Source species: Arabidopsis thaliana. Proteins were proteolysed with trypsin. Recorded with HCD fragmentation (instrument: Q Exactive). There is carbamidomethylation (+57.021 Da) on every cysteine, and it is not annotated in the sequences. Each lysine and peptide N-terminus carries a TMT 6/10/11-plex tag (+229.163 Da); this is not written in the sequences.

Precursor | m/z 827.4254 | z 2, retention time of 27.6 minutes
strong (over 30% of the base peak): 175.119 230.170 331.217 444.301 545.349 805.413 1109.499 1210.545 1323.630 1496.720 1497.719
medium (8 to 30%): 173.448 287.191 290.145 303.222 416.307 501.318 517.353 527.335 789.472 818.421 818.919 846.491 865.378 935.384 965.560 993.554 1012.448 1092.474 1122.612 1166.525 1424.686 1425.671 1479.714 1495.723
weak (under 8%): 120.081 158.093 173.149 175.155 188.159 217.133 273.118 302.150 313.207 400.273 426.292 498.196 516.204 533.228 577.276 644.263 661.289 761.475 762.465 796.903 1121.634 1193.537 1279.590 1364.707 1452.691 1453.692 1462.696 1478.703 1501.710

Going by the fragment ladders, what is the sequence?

The precursor's neutral mass is 1652.836 Da, given m/z 827.4254 and charge 2+.

Reading from the C-terminal end, the y series starts at water plus a proton (19.018):
y1 175.119: +156.101 = R
y2 290.145: +115.026 = D
y4 533.228: +243.083 = a gap (could be D + Q, or E + N, or G + W, in either order)
y5 661.289: +128.061 = Q
y7 865.378: +204.089 = a gap (could be F + G, in either order)
y8 1012.448: +147.070 = F
y9 1109.499: +97.051 = P
y10 1210.545: +101.046 = T
y11 1323.630: +113.085 = L/I
From the final y ion to the full peptide (MH+): 330.21 = T with the terminal +229.16

b series | from N-terminus | start H+ (1.007):
b1 331.217: +330.210 = T with the terminal +229.16
b2 444.301: +113.084 = L/I
b3 545.349: +101.048 = T
b5 789.472: +244.123 = a gap (could be F + P, or L/I + M, in either order)
b6 846.491: +57.019 = G
b7 993.554: +147.063 = F
b? 1364.707: +371.153 = a gap, not read here
The whole peptide (MH+ - H2O) lies 271.13 above the last b ion, matching a gap (could be D + R, in either order)

From these steps alone: TLTPFGFQ{243.083}DR. I and L are not distinguished.

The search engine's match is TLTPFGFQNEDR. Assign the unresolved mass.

Gap 243.083 -> NE (243.086)
Peptide mass: 1652.836 Da (calculated).

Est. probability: 0.99
Peak labels: imm F at 120.081; y1-NH3 at 158.093; y1 at 175.119; cleaved tag at 230.170; y2-NH3 at 273.118; y2 at 290.145; PFG internal at 302.150; a1 at 303.222; b1 at 331.217; a2 at 416.307; b2-H2O at 426.292; b2 at 444.301; y4-NH3 at 516.204; a3 at 517.353; b3-H2O at 527.335; y4 at 533.228; b3 at 545.349; PFGFQ internal at 577.276; y5-NH3 at 644.263; y5 at 661.289; a5 at 761.475; b5 at 789.472; precursor-H2O²⁺ at 818.421; precursor-H2O²⁺ M+1 at 818.919; b6 at 846.491; y7 at 865.378; a7 at 965.560; b7 at 993.554; y8 at 1012.448; y9-NH3 at 1092.474; y9 at 1109.499; y10 at 1210.545; y11 at 1323.630; b10 at 1364.707; b11-NH3 at 1462.696